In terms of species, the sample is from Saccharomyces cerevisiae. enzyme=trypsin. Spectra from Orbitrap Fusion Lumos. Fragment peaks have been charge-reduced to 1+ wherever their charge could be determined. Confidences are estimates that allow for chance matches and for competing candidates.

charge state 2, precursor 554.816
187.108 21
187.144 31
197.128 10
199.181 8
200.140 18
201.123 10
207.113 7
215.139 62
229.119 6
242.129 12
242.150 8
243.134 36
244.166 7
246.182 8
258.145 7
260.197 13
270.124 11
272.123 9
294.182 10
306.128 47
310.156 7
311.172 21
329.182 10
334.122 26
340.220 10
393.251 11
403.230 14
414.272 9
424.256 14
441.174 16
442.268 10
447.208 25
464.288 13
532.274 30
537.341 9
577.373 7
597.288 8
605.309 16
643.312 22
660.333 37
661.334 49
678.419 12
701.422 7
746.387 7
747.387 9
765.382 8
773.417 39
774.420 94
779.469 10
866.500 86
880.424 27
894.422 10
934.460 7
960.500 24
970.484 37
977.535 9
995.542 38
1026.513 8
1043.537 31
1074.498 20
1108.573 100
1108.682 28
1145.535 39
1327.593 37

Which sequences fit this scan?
{"IESTTIAFVK": "99%"}

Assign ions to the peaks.
215.14 -> a2, 243.13 -> b2, 246.18 -> y2, 393.25 -> y3, 464.29 -> y4, 577.37 -> y5, 678.42 -> y6, 779.47 -> y7, 866.50 -> y8, 977.54 -> y9-18, 995.54 -> y9